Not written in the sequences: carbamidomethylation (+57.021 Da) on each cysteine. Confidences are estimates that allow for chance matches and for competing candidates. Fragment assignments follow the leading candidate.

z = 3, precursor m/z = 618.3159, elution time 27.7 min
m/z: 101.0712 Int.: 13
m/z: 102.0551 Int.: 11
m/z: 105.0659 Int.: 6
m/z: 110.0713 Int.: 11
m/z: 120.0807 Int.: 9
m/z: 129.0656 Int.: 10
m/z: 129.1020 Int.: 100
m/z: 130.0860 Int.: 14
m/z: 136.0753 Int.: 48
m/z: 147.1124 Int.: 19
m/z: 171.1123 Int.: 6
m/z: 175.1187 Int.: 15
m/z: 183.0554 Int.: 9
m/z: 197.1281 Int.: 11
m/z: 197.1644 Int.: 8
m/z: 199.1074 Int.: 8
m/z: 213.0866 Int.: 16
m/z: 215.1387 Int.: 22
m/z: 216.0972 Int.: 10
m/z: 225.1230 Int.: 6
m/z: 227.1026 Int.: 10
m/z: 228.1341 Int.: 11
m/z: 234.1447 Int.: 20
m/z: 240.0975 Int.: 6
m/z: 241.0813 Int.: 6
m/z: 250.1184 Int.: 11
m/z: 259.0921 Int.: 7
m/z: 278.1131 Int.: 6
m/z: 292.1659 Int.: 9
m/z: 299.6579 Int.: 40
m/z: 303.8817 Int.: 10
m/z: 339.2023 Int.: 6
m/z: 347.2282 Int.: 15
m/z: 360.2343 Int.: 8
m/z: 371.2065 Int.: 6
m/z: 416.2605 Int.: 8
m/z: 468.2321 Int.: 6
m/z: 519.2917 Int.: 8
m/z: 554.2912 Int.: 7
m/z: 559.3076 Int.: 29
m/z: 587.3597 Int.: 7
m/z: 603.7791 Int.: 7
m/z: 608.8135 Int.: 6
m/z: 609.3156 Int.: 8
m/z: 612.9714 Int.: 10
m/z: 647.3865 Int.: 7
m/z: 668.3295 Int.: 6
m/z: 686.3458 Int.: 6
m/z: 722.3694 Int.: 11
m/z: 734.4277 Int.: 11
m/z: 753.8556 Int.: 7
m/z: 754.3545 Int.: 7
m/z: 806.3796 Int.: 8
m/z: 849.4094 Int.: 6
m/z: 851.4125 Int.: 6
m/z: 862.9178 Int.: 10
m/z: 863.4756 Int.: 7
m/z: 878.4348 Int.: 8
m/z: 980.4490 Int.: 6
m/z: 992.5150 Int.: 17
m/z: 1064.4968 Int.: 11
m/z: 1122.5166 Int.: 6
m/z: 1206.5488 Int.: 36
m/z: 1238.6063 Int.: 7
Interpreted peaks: {"y1 +K": 147.1124, "y2 +S": 234.1447, "y3 +L": 347.2282, "y5 +PD": 559.3076, "y6 +Y": 722.3694, "y7 +E": 851.4125, "y8 +E": 980.4490, "y10 +PE": 1206.5488, "y10^2+": 603.7791, "y13^2+ +NYK": 806.3796, "y14^2+ +L": 862.9178, "b4": 519.2917, "b5 +K": 647.3865, "b12^2+": 753.8556, "y1-H2O": 129.1020, "y1-NH3": 130.0860, "b3-NH3": 339.2023, "Imm-E": 102.0551, "Imm-Y": 136.0753, "b12^2+ isotope": 754.3545}
Peptide matches:
* KLNYKPEEEYPDLSK, very high
Calculated mass: 1851.9254 Da | Explained intensity: 47% | Bond coverage: 11 of 14 | Protein match: Creatine kinase M-type (CKM, P06732) | Residues: 11-25 | Taxon: Homo sapiens | Peptide ends: one end was not made by the enzyme

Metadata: The origin of the sample is Homo sapiens. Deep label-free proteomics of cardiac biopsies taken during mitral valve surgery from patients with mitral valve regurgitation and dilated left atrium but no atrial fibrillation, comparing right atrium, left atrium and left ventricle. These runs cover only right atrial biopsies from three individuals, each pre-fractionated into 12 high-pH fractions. Sample details: material: right atrium biopsy; clinical group: mitral valve regurgitation; fraction: 12. Digestion: trypsin. Fragment spectra were generated by HCD and measured on Q Exactive.